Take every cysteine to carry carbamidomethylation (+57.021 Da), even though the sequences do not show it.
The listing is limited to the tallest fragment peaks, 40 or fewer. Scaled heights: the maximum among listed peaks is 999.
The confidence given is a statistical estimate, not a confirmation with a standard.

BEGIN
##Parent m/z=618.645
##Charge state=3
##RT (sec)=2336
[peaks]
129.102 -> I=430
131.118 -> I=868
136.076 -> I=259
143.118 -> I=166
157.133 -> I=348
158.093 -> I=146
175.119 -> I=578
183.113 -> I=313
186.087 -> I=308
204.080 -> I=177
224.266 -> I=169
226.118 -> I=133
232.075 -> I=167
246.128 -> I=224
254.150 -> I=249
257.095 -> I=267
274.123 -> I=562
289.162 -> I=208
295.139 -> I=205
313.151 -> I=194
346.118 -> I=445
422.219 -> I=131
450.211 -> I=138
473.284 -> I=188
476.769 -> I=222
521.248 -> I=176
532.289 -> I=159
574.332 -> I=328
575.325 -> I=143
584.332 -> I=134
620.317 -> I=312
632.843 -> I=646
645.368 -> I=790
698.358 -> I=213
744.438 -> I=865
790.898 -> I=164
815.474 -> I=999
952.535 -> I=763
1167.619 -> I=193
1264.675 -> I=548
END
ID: LCANMPSQHAVATALGGR
Probability correct: 99%
Modifications: only the fixed ones | Elemental formula: C76H128N26O24S2 | Matched intensity: 73% | Cleavages seen: 12 of 17 | Protein: alanine transaminase (OGH68_23330, A0ABY6IAT2) | Position in protein: 274-291 | Organism: Streptomyces peucetius | Residues whose order the peaks leave open: L1-C2, A3-N4, S7-Q8, A14-L15
Peak labels: 815.474 = y9 | 744.438 = y8 | 645.368 = y7 | 952.535 = y10 | 632.843 = y13(2+) | 175.119 = y1 | 274.123 = b2 | 1264.675 = y13 | 346.118 = internal-CAN | 574.332 = y6 | 620.317 = internal-PSQHAV | 186.087 = internal-AN | 246.128 = a2 | 476.769 = y10(2+) | 698.358 = y14(2+) | 289.162 = y3 | 295.139 = internal-PSQ-H2O | 313.151 = internal-PSQ | 1167.619 = y12 | 473.284 = y5 | 204.080 = internal-CA-CO | 521.248 = internal-PSQHA | 232.075 = internal-CA | 790.898 = y16(2+) | 532.289 = y11-NH3(2+) | 158.093 = y1-NH3 | 450.211 = internal-PSQH

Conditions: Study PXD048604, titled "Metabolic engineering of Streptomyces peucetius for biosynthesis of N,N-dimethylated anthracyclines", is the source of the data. The origin of the sample is Streptomyces peucetius subsp. caesius. Digestion: trypsin. Instrument: Q Exactive HF; fragmentation: HCD.